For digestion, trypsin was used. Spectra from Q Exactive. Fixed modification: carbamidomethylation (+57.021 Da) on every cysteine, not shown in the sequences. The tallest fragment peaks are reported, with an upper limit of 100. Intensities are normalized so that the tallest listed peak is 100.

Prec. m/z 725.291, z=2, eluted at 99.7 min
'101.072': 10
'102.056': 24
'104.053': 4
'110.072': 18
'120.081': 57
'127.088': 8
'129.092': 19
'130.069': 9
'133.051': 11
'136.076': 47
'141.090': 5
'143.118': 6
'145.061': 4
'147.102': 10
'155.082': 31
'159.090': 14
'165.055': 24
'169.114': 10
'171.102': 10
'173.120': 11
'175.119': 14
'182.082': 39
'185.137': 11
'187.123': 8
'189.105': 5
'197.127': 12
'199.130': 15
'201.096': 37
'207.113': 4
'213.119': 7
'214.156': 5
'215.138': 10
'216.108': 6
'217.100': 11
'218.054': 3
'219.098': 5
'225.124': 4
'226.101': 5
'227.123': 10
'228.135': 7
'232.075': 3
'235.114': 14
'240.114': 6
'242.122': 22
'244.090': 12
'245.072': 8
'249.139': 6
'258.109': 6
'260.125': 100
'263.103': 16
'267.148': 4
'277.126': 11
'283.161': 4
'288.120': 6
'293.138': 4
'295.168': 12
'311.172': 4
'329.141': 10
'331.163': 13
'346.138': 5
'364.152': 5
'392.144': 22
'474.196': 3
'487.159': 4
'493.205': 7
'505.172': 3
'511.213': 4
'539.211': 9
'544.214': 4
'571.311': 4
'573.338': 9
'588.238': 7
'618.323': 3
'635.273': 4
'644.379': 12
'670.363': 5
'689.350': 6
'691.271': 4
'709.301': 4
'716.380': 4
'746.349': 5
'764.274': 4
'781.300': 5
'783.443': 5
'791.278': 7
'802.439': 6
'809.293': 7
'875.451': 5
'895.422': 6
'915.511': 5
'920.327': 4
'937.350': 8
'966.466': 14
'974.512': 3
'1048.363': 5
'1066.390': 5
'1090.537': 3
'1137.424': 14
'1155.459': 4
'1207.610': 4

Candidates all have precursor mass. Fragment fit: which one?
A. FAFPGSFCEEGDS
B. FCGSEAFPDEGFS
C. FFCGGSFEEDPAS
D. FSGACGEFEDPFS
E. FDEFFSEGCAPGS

Option E. Matched b and y ions per candidate: 0 for A, 0 for B, 0 for C, 0 for D and 6 for E.

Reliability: 90%
Fragment assignments: E immonium at 102.056, F immonium at 120.081, y2-H2O at 145.061, y3 at 260.125, b2 at 263.103, y4 at 331.163, a3 at 364.152, b3 at 392.144, b4 at 539.211, y8 at 764.274